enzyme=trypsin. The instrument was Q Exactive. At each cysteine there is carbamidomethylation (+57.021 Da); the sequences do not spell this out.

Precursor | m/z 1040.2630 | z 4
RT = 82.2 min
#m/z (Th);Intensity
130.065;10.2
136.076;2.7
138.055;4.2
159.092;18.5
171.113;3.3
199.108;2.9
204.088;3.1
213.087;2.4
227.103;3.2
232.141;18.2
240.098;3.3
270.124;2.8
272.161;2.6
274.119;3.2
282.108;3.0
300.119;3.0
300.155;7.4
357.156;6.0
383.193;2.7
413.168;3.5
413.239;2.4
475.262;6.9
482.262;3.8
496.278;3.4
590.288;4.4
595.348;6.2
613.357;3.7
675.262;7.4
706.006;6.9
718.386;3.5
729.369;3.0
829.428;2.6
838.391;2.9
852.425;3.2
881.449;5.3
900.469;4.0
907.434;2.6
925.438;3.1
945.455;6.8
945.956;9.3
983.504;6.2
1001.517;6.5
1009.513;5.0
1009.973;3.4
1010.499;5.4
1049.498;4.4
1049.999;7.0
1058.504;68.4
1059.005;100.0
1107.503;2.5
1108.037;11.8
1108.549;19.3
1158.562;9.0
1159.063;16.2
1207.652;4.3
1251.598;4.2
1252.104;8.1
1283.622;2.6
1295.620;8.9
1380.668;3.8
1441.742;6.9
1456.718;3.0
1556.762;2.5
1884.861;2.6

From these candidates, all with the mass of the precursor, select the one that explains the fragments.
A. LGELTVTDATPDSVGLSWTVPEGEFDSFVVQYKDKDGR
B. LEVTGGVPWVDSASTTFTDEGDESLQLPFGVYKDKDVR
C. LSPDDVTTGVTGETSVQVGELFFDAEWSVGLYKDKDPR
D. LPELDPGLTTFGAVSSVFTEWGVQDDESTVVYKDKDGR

Choose A, LGELTVTDATPDSVGLSWTVPEGEFDSFVVQYKDKDGR.

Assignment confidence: 0.99
Peak labels: imm Y = 136.076, y4^3 = 159.092, b2 = 171.113, internal-TP = 199.108, internal-PD = 213.087, internal-PE = 227.103, y2 = 232.141, a3 = 272.161, internal-SW = 274.119, internal-PDS-H2O = 282.108, internal-PDS = 300.119, b3 = 300.155, internal-VPEG = 383.193, internal-PEGE = 413.168, b4 = 413.239, y4 = 475.262, b5-H2O = 496.278, y5 = 590.288, b6-H2O = 595.348, b6 = 613.357, internal-PEGEFD = 675.262, y18^3 = 706.006, y6 = 718.386, b8 = 829.428, y14^2 = 852.425, y7 = 881.449, b9 = 900.469, y16^2 = 945.455, y16^2 M+1 = 945.956, b10-H2O = 983.504, b10 = 1001.517, y8 = 1009.513, y17^2 = 1009.973, y18-H2O^2 = 1049.498, y18-NH3^2 = 1049.999, y18^2 = 1058.504, y18^2 M+1 = 1059.005, y19^2 = 1108.037, y20^2 = 1158.562, y20^2 M+1 = 1159.063, y10 = 1207.652, y21^2 = 1251.598, y21^2 M+1 = 1252.104, y12 = 1441.742, b15 = 1456.718, y13 = 1556.762